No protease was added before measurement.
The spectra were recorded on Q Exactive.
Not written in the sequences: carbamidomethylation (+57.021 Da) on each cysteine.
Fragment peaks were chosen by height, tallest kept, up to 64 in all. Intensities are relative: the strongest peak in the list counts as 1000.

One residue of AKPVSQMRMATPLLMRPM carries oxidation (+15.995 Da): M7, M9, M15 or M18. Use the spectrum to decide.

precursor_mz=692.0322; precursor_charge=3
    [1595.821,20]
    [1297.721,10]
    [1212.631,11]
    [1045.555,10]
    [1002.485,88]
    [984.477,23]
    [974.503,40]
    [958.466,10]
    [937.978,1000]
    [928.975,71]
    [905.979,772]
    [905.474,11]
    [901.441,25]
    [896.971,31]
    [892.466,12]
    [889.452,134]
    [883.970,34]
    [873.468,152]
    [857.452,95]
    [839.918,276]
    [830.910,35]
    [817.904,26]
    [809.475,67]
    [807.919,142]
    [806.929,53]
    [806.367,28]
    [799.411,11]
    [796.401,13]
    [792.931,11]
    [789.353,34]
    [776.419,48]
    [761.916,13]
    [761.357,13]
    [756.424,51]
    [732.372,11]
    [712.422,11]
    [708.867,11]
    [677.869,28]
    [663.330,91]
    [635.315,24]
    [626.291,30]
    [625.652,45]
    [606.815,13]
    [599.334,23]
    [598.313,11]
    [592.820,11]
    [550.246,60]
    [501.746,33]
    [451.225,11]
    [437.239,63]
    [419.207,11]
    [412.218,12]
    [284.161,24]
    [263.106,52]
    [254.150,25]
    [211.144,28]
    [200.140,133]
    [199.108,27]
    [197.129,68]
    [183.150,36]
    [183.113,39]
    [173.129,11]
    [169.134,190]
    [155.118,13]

The site is M18, and the peptide is written AKPVSQMRMATPLLMRPM(+15.99). The signal assigned to y2 at 263.106 and y3 at 419.207 is compatible with M18 and not with M15. The ions y7++ at 437.239, y5 at 663.330 and y7 at 873.468 fit M18 and not M9. The modification must be on M18, not on M7, to fit y7++ at 437.239, y5 at 663.330 and y7 at 873.468.

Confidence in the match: 98%
Matched peaks:
| m/z | ion |
|---|---|
| 169.13 | PV-CO internal |
| 183.11 | b2-NH3 |
| 183.15 | PL-CO internal |
| 197.13 | PV internal |
| 199.11 | y2-CH4SO |
| 200.14 | b2 |
| 211.14 | PL internal |
| 263.11 | y2 |
| 284.16 | PVS internal |
| 412.22 | PVSQ internal |
| 419.21 | y3 |
| 437.24 | y7++ |
| 550.25 | y4 |
| 599.33 | y5-CH4SO |
| 625.65 | y16+++ |
| 663.33 | y5 |
| 712.42 | y6-CH4SO |
| 732.37 | y12++ |
| 776.42 | y6 |
| 796.40 | y13++ |
| 807.92 | y14-CH4SO++ |
| 809.48 | y7-CH4SO |
| 830.91 | y14-H2O++ |
| 839.92 | y14++ |
| 857.45 | y15-CH4SO++ |
| 873.47 | y7 |
| 889.45 | y15++ |
| 905.98 | y16-CH4SO++ |
| 928.98 | y16-H2O++ |
| 937.98 | y16++ |
| 1045.56 | y9 |